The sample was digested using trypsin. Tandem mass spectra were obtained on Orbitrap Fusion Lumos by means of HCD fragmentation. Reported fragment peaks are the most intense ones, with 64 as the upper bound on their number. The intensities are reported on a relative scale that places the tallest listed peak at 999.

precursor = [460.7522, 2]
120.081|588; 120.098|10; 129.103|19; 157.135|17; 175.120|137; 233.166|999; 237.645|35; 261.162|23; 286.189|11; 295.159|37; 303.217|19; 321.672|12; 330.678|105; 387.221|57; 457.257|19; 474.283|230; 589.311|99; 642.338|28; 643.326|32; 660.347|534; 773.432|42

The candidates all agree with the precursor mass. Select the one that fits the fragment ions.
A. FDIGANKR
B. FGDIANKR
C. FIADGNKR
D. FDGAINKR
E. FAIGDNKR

Answer C: FIADGNKR. Counting the matched b and y ions gives 4 for A, 4 for B, 11 for C, 4 for D and 6 for E.

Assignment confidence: 99%
Peak annotations: 120.08 imm F, 175.12 y1, 233.17 a2, 237.65 y4++, 261.16 b2, 286.19 y2-NH3, 295.16 y5++, 303.22 y2, 321.67 y6-H2O++, 330.68 y6++, 387.22 y7++, 457.26 y4-NH3, 474.28 y4, 589.31 y5, 642.34 y6-H2O, 643.33 y6-NH3, 660.35 y6, 773.43 y7